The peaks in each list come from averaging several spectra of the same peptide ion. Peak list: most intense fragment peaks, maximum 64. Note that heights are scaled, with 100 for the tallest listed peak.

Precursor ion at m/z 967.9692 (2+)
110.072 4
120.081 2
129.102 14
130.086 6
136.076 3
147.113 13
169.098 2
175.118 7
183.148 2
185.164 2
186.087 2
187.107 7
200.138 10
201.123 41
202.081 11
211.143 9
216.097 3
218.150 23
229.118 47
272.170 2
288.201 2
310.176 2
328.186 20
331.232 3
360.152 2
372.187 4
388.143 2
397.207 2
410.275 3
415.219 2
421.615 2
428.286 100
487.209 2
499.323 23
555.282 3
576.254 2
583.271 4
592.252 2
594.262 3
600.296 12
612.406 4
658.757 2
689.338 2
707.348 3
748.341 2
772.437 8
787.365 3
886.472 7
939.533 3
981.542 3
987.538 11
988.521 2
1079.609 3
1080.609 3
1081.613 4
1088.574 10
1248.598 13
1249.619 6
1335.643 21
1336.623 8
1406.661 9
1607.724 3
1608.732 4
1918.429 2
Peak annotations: 147.113 is y1; 218.150 is y2; 331.232 is y3; 428.286 is y4; 499.323 is y5; 612.406 is y6; 772.437 is y7; 886.472 is y8; 987.538 is y9; 1088.574 is y10; 1248.598 is y11; 1335.643 is y12; 1406.661 is y13; 229.118 is b2; 328.186 is b3; 415.219 is b4; 600.296 is b6; 129.102 is y1-H2O; 130.086 is y1-NH3; 200.138 is y2-H2O; 410.275 is y4-H2O; 310.176 is b3-H2O; 397.207 is b4-H2O; 583.271 is b6-NH3; 201.123 is a2; 169.098 is internal AP; 183.148 is internal PL-CO; 186.087 is internal NA; 187.107 is internal VS; 202.081 is internal SN; 211.143 is internal PL; 216.097 is internal TN; 360.152 is internal SNAS; 372.187 is internal VSNA; 1249.619 is y11 M+1
Peptide candidates:
1) DIVSNASC[Carbamidomethyl]TTNC[Carbamidomethyl]LAPLAK, probability 0.99
Formula: C79H135N23O29S2 | Calculated mass: 1933.9237 Da | Bonds covered: 16 of 17 | Source protein: Glyceraldehyde-3-phosphate dehydrogenase A (gapA, P0A9B2) | Order taken from the database: D1-I2

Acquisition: Sample from Escherichia coli. Tandem mass spectra were obtained by HCD.